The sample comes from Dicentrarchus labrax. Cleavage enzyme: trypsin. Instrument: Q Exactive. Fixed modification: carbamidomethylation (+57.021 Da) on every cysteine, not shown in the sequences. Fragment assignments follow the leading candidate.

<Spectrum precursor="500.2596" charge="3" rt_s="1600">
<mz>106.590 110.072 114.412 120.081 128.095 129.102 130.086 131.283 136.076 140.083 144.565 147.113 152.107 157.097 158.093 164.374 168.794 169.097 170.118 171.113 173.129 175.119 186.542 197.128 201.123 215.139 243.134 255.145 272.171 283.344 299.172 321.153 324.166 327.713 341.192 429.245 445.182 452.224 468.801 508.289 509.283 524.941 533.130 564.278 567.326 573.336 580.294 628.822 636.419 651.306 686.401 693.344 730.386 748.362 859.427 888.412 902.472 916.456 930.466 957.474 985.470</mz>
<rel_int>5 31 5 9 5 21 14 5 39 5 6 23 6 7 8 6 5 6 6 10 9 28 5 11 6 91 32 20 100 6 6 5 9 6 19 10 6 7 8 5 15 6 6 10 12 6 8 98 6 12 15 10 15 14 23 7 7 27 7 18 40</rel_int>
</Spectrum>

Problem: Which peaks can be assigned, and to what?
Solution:
mz,ion
136.076,imm(Y)
158.093,y1-NH3
169.097,internal PA
175.119,y1
215.139,a2
243.134,b2
255.145,y2-NH3
272.171,y2
341.192,internal PSR
509.283,internal PSRPA
564.278,y4
580.294,y10++
628.822,y11++
651.306,y5
693.344,y12++
748.362,y6
916.456,y8

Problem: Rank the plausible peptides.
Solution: {"LEPSRPAPSYEPR": "99%"}

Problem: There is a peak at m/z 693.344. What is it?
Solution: The signal at m/z 693.344 is annotated y12++: the last 12 residues (EPSRPAPSYEPR), charge 2+.

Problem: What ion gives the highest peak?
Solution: m/z 272.171 is due to y2, that is, the last 2 residues (PR), charge 1+.

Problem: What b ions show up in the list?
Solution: b2.